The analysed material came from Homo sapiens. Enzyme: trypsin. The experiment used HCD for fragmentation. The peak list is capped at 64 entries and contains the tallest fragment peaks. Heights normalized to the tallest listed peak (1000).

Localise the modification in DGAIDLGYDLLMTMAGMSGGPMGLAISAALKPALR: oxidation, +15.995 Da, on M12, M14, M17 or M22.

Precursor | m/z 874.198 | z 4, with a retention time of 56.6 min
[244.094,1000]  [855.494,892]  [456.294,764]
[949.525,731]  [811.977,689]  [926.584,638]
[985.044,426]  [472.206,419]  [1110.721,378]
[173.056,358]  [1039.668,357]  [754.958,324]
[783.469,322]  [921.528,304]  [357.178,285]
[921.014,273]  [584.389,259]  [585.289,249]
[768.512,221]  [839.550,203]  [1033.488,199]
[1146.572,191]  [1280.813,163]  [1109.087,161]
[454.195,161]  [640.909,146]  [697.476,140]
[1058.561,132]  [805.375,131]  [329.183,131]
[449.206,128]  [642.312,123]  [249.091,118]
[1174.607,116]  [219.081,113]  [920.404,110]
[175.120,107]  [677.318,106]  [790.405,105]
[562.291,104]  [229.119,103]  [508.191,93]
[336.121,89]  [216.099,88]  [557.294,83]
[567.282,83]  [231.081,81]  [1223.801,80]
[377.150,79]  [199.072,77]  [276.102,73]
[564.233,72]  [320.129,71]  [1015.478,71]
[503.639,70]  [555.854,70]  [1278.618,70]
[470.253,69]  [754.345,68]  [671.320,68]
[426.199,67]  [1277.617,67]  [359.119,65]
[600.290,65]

M14 accounts for y22++ at 1058.561, y23++ at 1109.087 and b12 at 1277.617, which M12 cannot do. When tested against y19++ at 921.014, y20++ at 949.525 and y21++ at 985.044, the placement at M14 holds and the placement at M17 does not. The observation of y17++ at 811.977, y18++ at 855.494 and y20++ at 949.525 is consistent with M14 and inconsistent with M22. Position of the modification: M14. Written out: DGAIDLGYDLLMTM[Oxidation]AGMSGGPMGLAISAALKPALR.

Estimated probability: 99%
Explained peaks: {"244.094": "b3", "855.494": "y18++", "456.294": "y4", "949.525": "y20++", "811.977": "y17++", "926.584": "y9", "985.044": "y21++", "472.206": "b5", "173.056": "b2", "1039.668": "y10", "754.958": "y15++", "783.469": "y16++", "357.178": "b4", "921.014": "y19++", "584.389": "y5", "585.289": "b6", "768.512": "y7", "839.550": "y8", "1033.488": "b10", "1146.572": "b11", "1280.813": "y13", "1109.087": "y23++", "454.195": "b5-H2O", "640.909": "y13++", "697.476": "y6", "1058.561": "y22++", "805.375": "b8", "329.183": "a4", "449.206": "int. DLGY", "642.312": "b7", "249.091": "int. TM[Oxidation]", "1174.607": "y24++", "219.081": "int. M[Oxidation]A", "920.404": "b9", "175.120": "y1", "229.119": "int. ID", "336.121": "int. GYD", "216.099": "a3", "557.294": "a6", "567.282": "b6-H2O", "231.081": "int. TM[Oxidation]-H2O", "377.150": "int. TM[Oxidation]AG", "276.102": "int. M[Oxidation]AG", "320.129": "int. TM[Oxidation]A", "1015.478": "b10-H2O", "503.639": "y15+++", "555.854": "y11++", "1278.618": "b12 isotope", "1277.617": "b12"}